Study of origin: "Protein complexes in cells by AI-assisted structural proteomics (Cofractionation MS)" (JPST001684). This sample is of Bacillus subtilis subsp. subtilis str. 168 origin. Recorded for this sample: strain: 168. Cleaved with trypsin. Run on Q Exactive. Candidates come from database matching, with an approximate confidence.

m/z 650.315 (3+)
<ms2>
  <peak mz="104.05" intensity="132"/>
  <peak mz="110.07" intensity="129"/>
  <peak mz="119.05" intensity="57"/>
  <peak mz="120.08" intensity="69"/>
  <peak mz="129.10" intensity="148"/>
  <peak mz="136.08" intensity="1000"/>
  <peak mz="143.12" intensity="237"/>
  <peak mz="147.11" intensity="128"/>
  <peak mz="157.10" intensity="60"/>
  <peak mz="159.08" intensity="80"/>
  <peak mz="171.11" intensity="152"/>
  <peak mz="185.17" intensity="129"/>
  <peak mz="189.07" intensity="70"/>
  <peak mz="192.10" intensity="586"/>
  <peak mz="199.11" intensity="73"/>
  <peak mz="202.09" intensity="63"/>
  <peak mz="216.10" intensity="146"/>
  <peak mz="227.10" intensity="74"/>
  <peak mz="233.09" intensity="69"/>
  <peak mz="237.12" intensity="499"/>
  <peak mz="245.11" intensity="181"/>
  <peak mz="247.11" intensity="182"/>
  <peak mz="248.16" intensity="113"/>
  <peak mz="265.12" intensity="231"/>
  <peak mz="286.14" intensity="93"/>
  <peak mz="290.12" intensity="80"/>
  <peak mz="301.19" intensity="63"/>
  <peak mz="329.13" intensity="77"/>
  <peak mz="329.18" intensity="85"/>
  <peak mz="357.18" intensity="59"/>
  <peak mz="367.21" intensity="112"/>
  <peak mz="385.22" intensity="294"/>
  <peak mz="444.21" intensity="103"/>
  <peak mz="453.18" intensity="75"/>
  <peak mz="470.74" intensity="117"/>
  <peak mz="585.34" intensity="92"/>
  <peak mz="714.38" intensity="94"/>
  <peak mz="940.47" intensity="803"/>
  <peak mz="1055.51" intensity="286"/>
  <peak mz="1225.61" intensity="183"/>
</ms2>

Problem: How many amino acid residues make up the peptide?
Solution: The peptide is 18 residues long.

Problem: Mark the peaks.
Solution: 147.11 y1, 248.16 y2, 385.22 y3, 585.34 y5, 714.38 y6, 940.47 y8, 470.74 y8^2+, 1055.51 y9, 1225.61 y11, 265.12 b2, 453.18 b4, 129.10 y1-H2O, 367.21 y3-H2O, 247.11 b2-H2O, 237.12 a2, 143.12 int. GI-CO, 159.08 int. SA, 171.11 int. GI, 189.07 int. MG, 199.11 int. PE-CO, 216.10 int. SAG, 227.10 int. PE, 233.09 int. TM, 286.14 int. GID, 290.12 int. TMG, 329.18 int. GISA, 357.18 int. AGID, 104.05 M immonium, 110.07 H immonium, 136.08 Y immonium

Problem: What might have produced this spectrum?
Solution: YTMGISAGIDPEETVHTK (confidence 0.99)